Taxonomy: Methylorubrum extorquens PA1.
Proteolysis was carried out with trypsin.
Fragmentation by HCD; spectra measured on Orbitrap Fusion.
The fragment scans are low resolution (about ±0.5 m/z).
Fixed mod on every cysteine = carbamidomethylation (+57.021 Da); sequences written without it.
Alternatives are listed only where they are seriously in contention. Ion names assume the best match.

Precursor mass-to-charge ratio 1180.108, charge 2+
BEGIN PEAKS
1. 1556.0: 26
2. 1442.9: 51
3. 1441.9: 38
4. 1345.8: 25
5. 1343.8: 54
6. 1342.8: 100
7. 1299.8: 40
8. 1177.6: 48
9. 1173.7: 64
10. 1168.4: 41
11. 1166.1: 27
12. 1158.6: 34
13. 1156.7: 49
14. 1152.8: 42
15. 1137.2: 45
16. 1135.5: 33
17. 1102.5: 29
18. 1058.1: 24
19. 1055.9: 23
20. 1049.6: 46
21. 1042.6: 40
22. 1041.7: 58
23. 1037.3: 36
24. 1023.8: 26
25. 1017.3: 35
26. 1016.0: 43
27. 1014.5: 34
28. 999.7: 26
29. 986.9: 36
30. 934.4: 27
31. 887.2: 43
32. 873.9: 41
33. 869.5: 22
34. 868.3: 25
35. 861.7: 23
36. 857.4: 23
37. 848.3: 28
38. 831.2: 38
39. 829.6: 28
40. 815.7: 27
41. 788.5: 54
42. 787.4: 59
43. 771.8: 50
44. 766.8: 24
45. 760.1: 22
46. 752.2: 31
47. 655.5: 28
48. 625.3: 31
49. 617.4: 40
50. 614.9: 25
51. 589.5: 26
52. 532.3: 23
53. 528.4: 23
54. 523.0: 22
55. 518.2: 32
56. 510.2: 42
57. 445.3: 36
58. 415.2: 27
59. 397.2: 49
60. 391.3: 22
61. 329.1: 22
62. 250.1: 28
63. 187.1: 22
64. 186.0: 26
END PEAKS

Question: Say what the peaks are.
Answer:
ion	m/z
y5	617.4
y7 +LV	829.6
y9 +PD	1041.7
y10 +D	1156.7
y12 +GE	1342.8
y13 +V	1441.9
b2 +EG	187.1
b4 +LD	415.2
b5 +L	528.4
b4-H2O	397.2
b5-H2O	510.2
b6-NH3	625.3
b7-H2O	787.4
b9-H2O	999.7
y9 iso1	1042.6
y12 iso1	1343.8

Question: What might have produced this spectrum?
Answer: EGLDLNYLVGEDPDLVVETLR
Estimated confidence: secure

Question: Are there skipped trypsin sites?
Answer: No missed sites.

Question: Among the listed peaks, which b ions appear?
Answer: b2, b4 and b5.

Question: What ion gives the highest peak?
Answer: At m/z 1342.8 the ion is y12, which denotes the last 12 residues (GEDPDLVVETLR), charge 1+.

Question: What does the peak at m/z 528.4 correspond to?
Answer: At m/z 528.4: b5, corresponding to the first 5 residues (EGLDL), charge 1+.